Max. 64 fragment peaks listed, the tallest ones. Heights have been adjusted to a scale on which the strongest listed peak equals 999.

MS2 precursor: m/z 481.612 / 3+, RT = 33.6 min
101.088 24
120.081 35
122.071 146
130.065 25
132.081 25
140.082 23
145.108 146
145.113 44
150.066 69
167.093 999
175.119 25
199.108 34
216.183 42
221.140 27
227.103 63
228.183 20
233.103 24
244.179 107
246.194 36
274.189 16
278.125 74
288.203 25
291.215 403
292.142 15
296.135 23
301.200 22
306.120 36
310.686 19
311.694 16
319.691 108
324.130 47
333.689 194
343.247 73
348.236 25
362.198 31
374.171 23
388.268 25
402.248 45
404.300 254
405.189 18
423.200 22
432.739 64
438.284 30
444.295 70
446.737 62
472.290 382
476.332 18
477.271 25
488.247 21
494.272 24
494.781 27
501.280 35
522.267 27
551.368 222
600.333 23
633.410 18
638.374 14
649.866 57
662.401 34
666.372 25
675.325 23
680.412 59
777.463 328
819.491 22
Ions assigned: 291.215 (y1 +K[iTRAQ4plex]), 404.300 (y2 +L), 551.368 (y3 +F), 680.412 (y4 +E), 777.463 (y5 +P), 600.333 (y8^2 +VEH[Carbamidomethyl]), 244.179 (b1 +[iTRAQ4plex]-V), 343.247 (b2 +V), 472.290 (b3 +E), 666.372 (b4 +H[Carbamidomethyl]), 333.689 (b4^2), 446.737 (b6^2 +PE), 274.189 (y1-17), 662.401 (y4-18), 477.271 (y6-18^2), 216.183 (a1), 444.295 (a3), 638.374 (a4), 199.108 (int(PE-28)), 227.103 (int(PE)), 292.142 (int(H[Carbamidomethyl]P)), 296.135 (int(EH[Carbamidomethyl]-28)), 306.120 (int(EH[Carbamidomethyl]-18)), 324.130 (int(EH[Carbamidomethyl])), 374.171 (int(PEF)), 405.189 (int(VEH[Carbamidomethyl]-18)), 423.200 (int(VEH[Carbamidomethyl])), 120.081 (imm. F), 145.108 (whole tag)
Peptide: [iTRAQ4plex]-VVEH[Carbamidomethyl]PEFLK[iTRAQ4plex]
Chance of being right: 90%
Modified residues: an iTRAQ 4-plex tag on the N-terminus, carbamidomethylation on H4 and an iTRAQ 4-plex tag on K9 | Chemical formula: C62[13C]6H107N15[15N]2O17 | Monoisotopic mass: 1441.8173 Da | Bonds covered: 8 of 8 | Order not shown by the fragments: none

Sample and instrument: The sample originates from Homo sapiens. Recorded for this sample: material: brain vessel tissue; groups in itraq mix: control and three intracranial aneurysm subgroups (pooled). Enzyme used for proteolysis: trypsin. Fragmentation: HCD; instrument: LTQ Orbitrap.